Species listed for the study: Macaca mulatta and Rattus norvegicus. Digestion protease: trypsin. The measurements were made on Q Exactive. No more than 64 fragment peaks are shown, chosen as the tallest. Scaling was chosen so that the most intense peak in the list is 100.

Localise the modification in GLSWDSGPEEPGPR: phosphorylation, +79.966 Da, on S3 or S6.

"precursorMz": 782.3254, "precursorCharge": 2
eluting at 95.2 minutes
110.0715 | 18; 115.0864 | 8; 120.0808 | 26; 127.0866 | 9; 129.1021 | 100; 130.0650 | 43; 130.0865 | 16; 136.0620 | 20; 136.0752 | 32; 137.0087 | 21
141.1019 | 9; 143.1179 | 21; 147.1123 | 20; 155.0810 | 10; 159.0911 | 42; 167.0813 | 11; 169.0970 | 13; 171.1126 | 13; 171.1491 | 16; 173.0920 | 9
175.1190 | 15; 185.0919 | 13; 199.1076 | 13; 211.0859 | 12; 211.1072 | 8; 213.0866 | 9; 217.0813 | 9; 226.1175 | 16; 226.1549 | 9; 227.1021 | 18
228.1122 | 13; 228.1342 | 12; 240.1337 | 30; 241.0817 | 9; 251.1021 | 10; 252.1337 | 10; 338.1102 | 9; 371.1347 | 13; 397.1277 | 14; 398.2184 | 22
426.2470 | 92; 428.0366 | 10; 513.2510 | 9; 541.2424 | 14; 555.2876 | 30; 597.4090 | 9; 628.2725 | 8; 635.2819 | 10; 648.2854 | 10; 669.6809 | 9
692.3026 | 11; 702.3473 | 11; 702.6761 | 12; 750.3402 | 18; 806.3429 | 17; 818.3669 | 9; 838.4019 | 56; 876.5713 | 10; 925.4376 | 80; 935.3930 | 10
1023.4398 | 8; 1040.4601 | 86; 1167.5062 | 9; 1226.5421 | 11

Modified at S3: GLS[Phospho]WDSGPEEPGPR. ion(s): y9 at 925.4376, y10 at 1040.4601 and y11 at 1226.5421 | fits: S3 | does not fit: S6.

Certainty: 99%
What each peak is: 175.1190 (y1), 426.2470 (y4), 555.2876 (y5), 838.4019 (y8), 925.4376 (y9), 1040.4601 (y10), 1226.5421 (y11), 171.1126 (b2), 338.1102 (b3), 1023.4398 (y10-17), 648.2854 (y12-98^2), 240.1337 (b3-98), 541.2424 (b5-98), 628.2725 (b6-98), 143.1179 (a2), 127.0866 (internal GP-28), 155.0810 (internal GP), 199.1076 (internal PE-28), 227.1021 (internal PE), 252.1337 (internal PGP), 159.0911 (W immonium)